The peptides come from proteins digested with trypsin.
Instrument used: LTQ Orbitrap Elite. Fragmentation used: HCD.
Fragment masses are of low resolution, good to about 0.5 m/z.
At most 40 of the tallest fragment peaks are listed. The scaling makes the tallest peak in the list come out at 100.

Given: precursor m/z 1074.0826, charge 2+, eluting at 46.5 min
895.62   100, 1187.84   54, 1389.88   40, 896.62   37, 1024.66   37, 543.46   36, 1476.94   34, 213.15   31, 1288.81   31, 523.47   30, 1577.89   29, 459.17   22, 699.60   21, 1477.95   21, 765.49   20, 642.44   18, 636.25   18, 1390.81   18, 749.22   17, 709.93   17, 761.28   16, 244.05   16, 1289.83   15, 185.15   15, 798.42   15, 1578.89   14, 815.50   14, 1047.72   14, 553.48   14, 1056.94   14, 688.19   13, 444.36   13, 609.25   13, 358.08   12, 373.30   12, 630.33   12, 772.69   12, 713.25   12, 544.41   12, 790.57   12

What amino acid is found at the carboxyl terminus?
K = lysine.

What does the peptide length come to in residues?
20 residues.

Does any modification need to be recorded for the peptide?
Modifications to report: none.

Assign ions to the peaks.
ion	m/z
y3 +IIK	373.30
y4 +A	444.36
y5 +V	543.46
y6 +V	642.44
y7 +G	699.60
y9 +PV	895.62
y10 +E	1024.66
y11 +Y	1187.84
y12 +T	1288.81
y13 +T	1389.88
y14 +S	1476.94
y15 +T	1577.89
b2 +LV	213.15
a2	185.15
y5 13C	544.41
y9 13C	896.62
y12 13C	1289.83
y13 13C	1390.81
y14 13C	1477.95
y15 13C	1578.89

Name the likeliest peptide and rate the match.
LVDQNTSTTYEPVGVVAIIK (high, 99%)

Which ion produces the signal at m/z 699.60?
Peak m/z 699.60 -> y7: the last 7 residues (GVVAIIK), charge 1+.

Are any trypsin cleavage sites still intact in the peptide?
Zero.